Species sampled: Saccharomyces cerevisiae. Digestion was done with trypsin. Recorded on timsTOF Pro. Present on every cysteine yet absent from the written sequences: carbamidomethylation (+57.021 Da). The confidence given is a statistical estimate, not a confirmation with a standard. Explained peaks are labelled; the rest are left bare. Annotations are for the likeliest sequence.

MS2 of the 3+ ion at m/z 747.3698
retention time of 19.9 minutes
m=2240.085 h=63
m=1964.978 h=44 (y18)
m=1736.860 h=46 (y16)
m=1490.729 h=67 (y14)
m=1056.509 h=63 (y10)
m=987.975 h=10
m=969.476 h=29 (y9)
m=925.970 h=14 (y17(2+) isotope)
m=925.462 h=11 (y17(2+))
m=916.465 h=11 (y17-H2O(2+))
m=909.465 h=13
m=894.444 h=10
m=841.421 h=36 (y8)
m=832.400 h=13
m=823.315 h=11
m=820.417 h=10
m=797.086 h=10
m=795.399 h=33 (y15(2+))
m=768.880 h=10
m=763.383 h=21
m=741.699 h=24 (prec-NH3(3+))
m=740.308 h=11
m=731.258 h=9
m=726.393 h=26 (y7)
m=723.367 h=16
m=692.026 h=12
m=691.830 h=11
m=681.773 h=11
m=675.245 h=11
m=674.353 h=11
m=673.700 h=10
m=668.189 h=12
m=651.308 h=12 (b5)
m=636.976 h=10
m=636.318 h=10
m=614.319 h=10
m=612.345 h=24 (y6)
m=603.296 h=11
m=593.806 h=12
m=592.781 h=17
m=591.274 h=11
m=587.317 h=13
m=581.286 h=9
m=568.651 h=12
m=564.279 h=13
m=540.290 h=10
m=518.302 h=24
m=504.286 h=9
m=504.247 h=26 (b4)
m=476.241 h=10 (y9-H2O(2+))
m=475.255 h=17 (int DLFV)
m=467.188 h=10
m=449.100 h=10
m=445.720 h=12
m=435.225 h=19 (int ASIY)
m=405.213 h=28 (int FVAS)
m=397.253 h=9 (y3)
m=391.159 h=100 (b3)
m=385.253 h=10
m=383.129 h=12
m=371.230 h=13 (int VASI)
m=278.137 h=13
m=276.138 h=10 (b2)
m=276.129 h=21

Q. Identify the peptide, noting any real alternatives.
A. FQDLFVASIYSQDNSAGHIK - 0.99

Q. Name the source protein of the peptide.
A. Manganese resistance protein MNR2 (MNR2, P35724), residues 437 to 456.

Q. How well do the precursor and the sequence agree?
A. Expected m/z 747.3709; deviation -1.5 ppm.

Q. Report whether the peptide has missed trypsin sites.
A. None were missed.

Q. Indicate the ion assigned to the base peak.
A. m/z 391.159 is b3: the first 3 residues (FQD), charge 1+.